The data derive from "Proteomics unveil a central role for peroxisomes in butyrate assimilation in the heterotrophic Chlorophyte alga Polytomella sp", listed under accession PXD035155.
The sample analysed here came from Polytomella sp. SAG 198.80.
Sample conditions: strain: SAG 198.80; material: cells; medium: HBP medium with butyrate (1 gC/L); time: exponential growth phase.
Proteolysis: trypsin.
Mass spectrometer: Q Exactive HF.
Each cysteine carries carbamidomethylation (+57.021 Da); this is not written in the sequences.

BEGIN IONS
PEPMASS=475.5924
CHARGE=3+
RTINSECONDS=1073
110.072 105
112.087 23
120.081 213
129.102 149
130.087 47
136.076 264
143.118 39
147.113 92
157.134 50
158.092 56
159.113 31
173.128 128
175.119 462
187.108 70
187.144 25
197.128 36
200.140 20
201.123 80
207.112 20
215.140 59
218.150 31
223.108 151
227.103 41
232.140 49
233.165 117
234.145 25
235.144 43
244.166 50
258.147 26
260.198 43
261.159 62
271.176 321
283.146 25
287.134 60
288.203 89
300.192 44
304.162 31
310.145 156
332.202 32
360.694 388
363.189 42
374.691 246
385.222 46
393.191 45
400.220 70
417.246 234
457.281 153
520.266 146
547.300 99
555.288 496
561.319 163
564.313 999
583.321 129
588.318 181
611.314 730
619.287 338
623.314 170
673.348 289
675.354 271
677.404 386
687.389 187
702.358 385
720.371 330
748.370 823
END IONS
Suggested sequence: LDRPEHLFIER [secure, 99%]
Modified residues: none; Molecular formula: C64H101N19O18; Precursor mass error: -1.3 ppm; Explained intensity: 49%; Bond coverage: 7 of 10; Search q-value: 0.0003; Residues whose order the peaks leave open: L1-R3, P4-E5
Assigned peaks: Imm-H (110.072), Imm-R-NH3 (112.087), Imm-F (120.081), y1-NH3 (158.092), y1 (175.119), a2 (201.123), int(PE) (227.103), int(LF-CO) (233.165), int(LF) (261.159), y2-NH3 (287.134), y2 (304.162), b6 2+ (374.691), b3 (385.222), y3-NH3 (400.220), y3 (417.246), int(RPEH) (520.266), b9 2+ (561.319), y4 (564.313), a5 (583.321), b5 (611.314), y5 (677.404), b6 (748.370)